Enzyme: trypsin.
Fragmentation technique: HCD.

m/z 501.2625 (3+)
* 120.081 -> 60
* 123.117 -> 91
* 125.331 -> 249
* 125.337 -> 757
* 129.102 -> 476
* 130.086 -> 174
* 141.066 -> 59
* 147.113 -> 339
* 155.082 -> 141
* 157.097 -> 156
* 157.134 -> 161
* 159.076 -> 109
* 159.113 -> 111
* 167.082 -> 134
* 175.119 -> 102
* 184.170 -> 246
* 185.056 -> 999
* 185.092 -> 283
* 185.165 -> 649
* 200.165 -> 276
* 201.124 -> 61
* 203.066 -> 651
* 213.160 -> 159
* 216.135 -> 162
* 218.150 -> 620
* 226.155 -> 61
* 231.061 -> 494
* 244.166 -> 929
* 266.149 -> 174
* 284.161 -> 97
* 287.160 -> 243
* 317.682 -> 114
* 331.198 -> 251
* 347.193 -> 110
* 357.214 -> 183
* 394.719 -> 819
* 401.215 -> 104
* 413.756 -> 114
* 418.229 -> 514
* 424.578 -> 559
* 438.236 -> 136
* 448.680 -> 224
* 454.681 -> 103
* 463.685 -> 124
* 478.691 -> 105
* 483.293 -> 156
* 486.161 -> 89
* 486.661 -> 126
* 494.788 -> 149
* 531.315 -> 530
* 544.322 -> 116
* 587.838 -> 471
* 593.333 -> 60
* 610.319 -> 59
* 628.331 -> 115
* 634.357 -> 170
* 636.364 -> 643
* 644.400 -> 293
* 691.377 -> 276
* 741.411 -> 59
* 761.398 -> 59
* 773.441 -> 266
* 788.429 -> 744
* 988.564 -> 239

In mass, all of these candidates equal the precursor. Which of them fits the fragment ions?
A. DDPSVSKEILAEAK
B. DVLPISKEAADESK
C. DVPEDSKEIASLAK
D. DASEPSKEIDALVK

Answer: A
Totals of matched b and y ions: 13 for A, 1 for B, 2 for C and 1 for D.

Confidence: secure
What each peak is: 129.102 y1-H2O; 130.086 y1-NH3; 147.113 y1; 201.124 y2-NH3; 203.066 a2; 218.150 y2; 231.061 b2; 266.149 internal PSV-H2O; 284.161 internal PSV; 347.193 y3; 418.229 y4; 424.578 y12+++; 494.788 y9++; 531.315 y5; 544.322 y10++; 587.838 y11++; 628.331 internal PSVSKE; 636.364 y12++; 644.400 y6; 773.441 y7; 988.564 y9